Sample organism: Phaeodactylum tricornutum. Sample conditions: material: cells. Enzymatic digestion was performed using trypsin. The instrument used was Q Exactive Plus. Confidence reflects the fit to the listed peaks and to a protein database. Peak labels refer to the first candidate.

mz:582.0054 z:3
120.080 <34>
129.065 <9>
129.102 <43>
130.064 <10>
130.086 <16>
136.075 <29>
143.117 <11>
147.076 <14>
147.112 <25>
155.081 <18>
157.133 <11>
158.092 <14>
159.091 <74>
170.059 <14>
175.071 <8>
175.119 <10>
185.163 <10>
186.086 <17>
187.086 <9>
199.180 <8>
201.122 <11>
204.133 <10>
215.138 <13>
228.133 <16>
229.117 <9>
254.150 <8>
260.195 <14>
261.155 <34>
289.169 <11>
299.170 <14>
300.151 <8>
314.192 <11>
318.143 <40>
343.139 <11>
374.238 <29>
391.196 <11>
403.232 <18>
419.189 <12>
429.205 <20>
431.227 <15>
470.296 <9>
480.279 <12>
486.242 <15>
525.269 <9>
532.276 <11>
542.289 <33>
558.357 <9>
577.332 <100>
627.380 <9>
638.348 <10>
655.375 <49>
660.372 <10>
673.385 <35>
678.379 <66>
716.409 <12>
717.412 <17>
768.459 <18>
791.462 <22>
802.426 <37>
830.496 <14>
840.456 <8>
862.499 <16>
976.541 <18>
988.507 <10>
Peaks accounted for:
m/z 129.10: y1-H2O+
m/z 130.09: y1-NH3+
m/z 136.08: imm(Y)
m/z 147.11: y1+
m/z 155.08: int PG
m/z 158.09: a2+
m/z 186.09: b2+
m/z 201.12: int DL-CO
m/z 215.14: int IT
m/z 228.13: int IN
m/z 229.12: int DL
m/z 260.20: y2+
m/z 289.17: y5++
m/z 299.17: int INA
m/z 318.14: int PGY
m/z 419.19: int TPGY
m/z 429.21: b4+
m/z 431.23: int PGYI
m/z 470.30: int KDLI
m/z 480.28: y4+
m/z 525.27: b5-NH3+
m/z 542.29: b5+
m/z 577.33: y5+
m/z 627.38: a6+
m/z 638.35: b6-NH3+
m/z 655.38: b6+
m/z 660.37: y6-H2O+
m/z 678.38: y6+
m/z 768.46: b7+
m/z 791.46: y7+
m/z 862.50: y8+
m/z 976.54: y9+
Best hit: ANKDLIINAITPGYIK
Estimated probability: 99%
Lower-ranked matches: none
Mods: none; Molecular formula: C80H134N20O23; Error: +0.7 ppm; Protein match: Uncharacterized protein (PTTT1_LOCUS10965, A0A8J9S1B2); Residues: 103-118; Species: Phaeodactylum tricornutum; Precursor neutral mass: 1742.994 Da; Order taken from the database: A1-N2, K3-D4, G13-Y14
Probable second peptide in the scan: SSWEDAIIGGK (2+), giving b2+ 175.07, y2+ 204.13, y3+ 261.16, y4+ 374.24, y6+ 558.36, y7+ 673.39, y8+ 802.43, y9+ 988.51